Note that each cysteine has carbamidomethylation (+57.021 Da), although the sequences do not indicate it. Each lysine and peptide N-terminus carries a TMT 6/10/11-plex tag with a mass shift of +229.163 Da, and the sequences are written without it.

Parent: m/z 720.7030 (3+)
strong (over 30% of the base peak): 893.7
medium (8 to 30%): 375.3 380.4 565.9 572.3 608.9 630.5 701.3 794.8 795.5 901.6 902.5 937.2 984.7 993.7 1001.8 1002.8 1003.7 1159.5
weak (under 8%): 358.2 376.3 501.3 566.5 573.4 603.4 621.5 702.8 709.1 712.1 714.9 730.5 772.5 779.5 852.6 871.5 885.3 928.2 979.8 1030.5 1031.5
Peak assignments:
375.3 y3
376.3 y3 iso1
380.4 y6^2
501.3 y8^2
565.9 y9^2
572.3 b3
573.4 b3 iso1
603.4 y5
621.5 y10-18^2
630.5 y10^2
701.3 b4 or b10^2
714.9 prec-18^3
730.5 y12^2
772.5 b5
779.5 b11^2
794.8 y13^2
852.6 y14^2
871.5 y7-17
893.7 b13^2
901.6 b6
902.5 b6 iso1
937.2 b14^2
984.7 b15-18^2
993.7 b15^2
1030.5 b7
1031.5 b7 iso1
1159.5 b8
Peptide call: QVDEAEEEIERLDSLR (0.99)
Calculated monoisotopic mass: 2159.0909 Da | Precursor error: -1.7 ppm | Explained intensity: 76% | Backbone bonds with an ion: 12 of 15 | Neutral mass: 2159.087 Da | Stretches of unproven order: Q1-V2, I9-E10, L12-D13

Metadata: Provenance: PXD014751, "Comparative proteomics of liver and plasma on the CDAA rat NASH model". The sample was prepared from Rattus norvegicus. Conditions of this sample: strain: Han Wistar (RjHan:WI); time: 12 weeks on diet; diet: CDAA and CSAA animals mixed in one TMT plex. Proteolytic enzyme: trypsin. Instrument and fragmentation method: Orbitrap Fusion Lumos, CID. MS2 resolution: low (0.5 m/z tolerance).